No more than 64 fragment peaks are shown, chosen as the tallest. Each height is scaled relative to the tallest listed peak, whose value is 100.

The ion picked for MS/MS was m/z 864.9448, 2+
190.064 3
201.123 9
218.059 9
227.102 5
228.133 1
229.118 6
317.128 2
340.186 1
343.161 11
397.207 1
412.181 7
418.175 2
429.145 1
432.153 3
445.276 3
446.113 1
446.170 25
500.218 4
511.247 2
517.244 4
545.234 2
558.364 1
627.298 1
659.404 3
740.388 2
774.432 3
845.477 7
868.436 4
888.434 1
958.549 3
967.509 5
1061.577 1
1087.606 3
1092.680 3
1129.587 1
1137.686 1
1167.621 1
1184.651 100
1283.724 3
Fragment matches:
m/z 445.276: y5
m/z 558.364: y6 +L
m/z 659.404: y7 +T
m/z 774.432: y8 +D
m/z 845.477: y9 +A
m/z 958.549: y10 +I
m/z 1087.606: y11 +E
m/z 1184.651: y12 +P
m/z 1283.724: y13 +V
m/z 229.118: b2 +DL
m/z 343.161: b3 +N
m/z 446.170: b4 +C
m/z 545.234: b5 +V
m/z 1167.621: y12-NH3
m/z 429.145: b4-NH3
m/z 201.123: a2
m/z 418.175: a4
m/z 517.244: a5
m/z 190.064: int NC-CO
m/z 218.059: int NC
m/z 227.102: int PE
m/z 228.133: int LN
m/z 317.128: int NCV
m/z 340.186: int PEI
m/z 627.298: int PEIADT
Candidate: DLNCVPEIADTLGAVAK
How sure: very strong, 99%
Modifications: none | Calculated monoisotopic mass: 1727.8764 Da | Backbone bonds with an ion: 11 of 16 | Source protein: Protein arginine N-methyltransferase 5 (PRMT5, O14744) | Organism: Homo sapiens | Measured neutral mass: 1727.875 Da | Order taken from the database: D1-L2, G13-K17

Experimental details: In terms of species, the sample is from Homo sapiens. Sample conditions: strain: LS174T; material: colon epithelial cell line. The sample was digested using trypsin. Measured on Q Exactive. Note that fragments of known charge are reported as if singly charged.